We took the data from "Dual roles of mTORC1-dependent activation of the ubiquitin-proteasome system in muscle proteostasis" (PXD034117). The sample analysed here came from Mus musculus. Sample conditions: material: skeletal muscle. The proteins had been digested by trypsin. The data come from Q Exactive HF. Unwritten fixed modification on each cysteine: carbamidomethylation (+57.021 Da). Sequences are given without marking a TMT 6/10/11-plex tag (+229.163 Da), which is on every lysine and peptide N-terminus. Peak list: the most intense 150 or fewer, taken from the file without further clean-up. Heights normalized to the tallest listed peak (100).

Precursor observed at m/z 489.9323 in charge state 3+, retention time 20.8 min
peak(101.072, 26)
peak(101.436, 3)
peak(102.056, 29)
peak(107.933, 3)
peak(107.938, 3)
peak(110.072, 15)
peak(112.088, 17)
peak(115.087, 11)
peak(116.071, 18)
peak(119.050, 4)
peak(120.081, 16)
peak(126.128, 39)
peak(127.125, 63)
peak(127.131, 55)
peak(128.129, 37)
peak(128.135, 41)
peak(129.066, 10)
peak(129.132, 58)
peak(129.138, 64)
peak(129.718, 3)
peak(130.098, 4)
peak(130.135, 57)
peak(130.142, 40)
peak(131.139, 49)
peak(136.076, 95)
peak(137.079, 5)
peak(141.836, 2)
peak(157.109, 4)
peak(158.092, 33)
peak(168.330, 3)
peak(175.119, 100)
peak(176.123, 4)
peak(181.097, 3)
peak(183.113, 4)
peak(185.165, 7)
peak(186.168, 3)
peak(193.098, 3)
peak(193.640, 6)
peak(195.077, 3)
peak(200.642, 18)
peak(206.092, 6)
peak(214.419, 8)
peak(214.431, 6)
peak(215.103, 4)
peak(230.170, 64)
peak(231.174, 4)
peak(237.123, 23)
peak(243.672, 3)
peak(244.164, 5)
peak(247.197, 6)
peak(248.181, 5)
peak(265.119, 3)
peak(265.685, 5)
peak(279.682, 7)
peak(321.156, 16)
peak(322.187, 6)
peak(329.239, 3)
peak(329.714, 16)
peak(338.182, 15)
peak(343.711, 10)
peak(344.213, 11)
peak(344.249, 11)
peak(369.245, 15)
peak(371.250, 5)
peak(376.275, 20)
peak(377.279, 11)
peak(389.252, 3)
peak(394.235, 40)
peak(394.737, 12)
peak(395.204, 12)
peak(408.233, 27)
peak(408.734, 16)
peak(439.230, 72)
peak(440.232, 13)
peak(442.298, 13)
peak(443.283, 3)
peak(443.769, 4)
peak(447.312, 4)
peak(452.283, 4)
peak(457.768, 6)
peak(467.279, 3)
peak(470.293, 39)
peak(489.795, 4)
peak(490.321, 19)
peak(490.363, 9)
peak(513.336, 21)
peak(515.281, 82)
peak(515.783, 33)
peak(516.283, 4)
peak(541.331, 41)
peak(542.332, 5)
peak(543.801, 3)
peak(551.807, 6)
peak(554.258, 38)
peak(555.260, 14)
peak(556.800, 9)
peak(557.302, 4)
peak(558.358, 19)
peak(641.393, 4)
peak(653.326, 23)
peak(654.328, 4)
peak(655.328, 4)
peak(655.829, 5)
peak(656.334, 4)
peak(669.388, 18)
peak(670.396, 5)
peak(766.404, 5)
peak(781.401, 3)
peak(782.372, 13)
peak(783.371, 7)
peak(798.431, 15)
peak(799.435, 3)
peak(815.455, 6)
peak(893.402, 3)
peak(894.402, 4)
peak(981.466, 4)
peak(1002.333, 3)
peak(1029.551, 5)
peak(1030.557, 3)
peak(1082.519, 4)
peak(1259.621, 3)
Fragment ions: imm(Q) = 101.07, imm(E) = 102.06, imm(R-NH3) = 112.09, tag reporter = 126.13, tag reporter = 127.13, tag reporter = 127.13, tag reporter = 128.13, tag reporter = 128.14, tag reporter = 129.13, tag reporter = 129.14, tag reporter = 130.14, tag reporter = 130.14, tag reporter = 131.14, imm(Y) = 136.08, imm(Y) M+1 = 137.08, y1-H2O+ = 157.11, y1-NH3+ = 158.09, y1+ = 175.12, y1+ M+1 = 176.12, b1++ = 193.64, VD internal = 215.10, intact tag = 230.17, intact tag M+1 = 231.17, TY-CO internal = 237.12, b2++ = 244.16, TY internal = 265.12, b3++ = 279.68, y2-NH3+ = 321.16, y2+ = 338.18, b4++ = 343.71, b5++ = 408.23, b5++ M+1 = 408.73, y3+ = 439.23, y3+ M+1 = 440.23, b6++ = 457.77, b2-NH3+ = 470.29, b7++ = 515.28, b7++ M+1 = 515.78, b7++ M+2 = 516.28, b3-NH3+ = 541.33, b3-NH3+ M+1 = 542.33, y4+ = 554.26, y4+ M+1 = 555.26, b8-H2O++ = 556.80, b8-H2O++ M+1 = 557.30, b3+ = 558.36, y5+ = 653.33, y5+ M+1 = 654.33, b4-NH3+ = 669.39, b4-NH3+ M+1 = 670.40, y6+ = 782.37, y6+ M+1 = 783.37, b5-NH3+ = 798.43, b5-NH3+ M+1 = 799.44, b5+ = 815.46, y7-NH3+ = 893.40, y7-NH3+ M+1 = 894.40, y8+ = 981.47, b7+ = 1029.55, b7+ M+1 = 1030.56, y9+ = 1082.52
Top candidate: RTAQEVDTYR (99%)
Mods: only the fixed ones
Molecular formula: C59[13C]4H103N18[15N]O21
Mass error: +4.8 ppm
Backbone bonds with an ion: 9 of 9
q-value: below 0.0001
Residues whose order the peaks leave open: none